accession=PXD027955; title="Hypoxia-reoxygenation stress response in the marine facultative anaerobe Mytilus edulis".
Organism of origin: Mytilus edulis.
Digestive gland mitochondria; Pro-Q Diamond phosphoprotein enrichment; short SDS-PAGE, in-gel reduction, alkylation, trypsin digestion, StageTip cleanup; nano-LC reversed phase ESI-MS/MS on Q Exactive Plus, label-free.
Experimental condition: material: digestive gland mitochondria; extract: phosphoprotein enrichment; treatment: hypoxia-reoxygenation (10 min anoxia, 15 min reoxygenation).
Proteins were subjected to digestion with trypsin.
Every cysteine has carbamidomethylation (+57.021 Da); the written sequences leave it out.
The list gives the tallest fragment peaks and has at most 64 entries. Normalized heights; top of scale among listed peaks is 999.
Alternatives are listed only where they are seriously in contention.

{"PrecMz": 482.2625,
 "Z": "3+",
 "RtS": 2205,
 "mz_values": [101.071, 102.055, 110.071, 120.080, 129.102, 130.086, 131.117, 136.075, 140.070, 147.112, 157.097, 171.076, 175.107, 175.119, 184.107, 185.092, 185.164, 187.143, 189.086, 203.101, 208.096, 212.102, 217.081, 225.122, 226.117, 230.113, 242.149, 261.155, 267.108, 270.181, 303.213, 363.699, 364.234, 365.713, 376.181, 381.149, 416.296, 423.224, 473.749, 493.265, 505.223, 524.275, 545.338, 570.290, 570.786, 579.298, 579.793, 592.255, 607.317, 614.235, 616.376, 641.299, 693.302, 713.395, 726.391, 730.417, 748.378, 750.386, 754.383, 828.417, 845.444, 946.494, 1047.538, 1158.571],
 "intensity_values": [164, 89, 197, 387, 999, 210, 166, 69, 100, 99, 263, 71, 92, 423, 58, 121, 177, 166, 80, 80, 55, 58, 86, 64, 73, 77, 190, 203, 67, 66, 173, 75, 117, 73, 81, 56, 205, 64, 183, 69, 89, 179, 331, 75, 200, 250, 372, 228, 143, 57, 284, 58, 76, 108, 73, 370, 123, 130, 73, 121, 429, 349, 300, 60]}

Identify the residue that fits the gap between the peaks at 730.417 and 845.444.
Subtraction gives 115.027, which matches the residue mass of aspartate (D) (115.027).

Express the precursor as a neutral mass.
Computed: 1443.766 Da. Method: (m/z − 1.00728) × 3.

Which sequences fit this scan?
GVIQTTDNAEIKR
Match probability: 0.99

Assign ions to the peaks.
  175.119 y_1
  303.213 y_2
  416.296 y_3
  545.338 y_4
  616.376 y_5
  730.417 y_6
  365.713 y_6++
  845.444 y_7
  423.224 y_7++
  946.494 y_8
  473.749 y_8++
  1047.538 y_9
  524.275 y_9++
  157.097 b_2
  270.181 b_3
  713.395 y_6-NH3
  828.417 y_7-NH3
  1158.571 y_10-NH3
  579.298 y_10-H2O++
  579.793 y_10-NH3++
  129.102 a_2
  175.107 internal-TT-CO
  185.092 internal-TT-H2O
  189.086 internal-TD-CO
  203.101 internal-TT
  212.102 internal-QT-H2O
  217.081 internal-TD
  230.113 internal-QT
  242.149 internal-IQ
  101.071 imm. Q
  102.055 imm. E
Probably co-isolated: IIHEGGFTSEDNK/3 at m/z 482.90, with y_1 147.112, y_2 261.155, b_3 364.234, y_3 376.181, y_4 505.223, y_5 592.255, b_6 607.317, y_6 693.302, b_7 754.383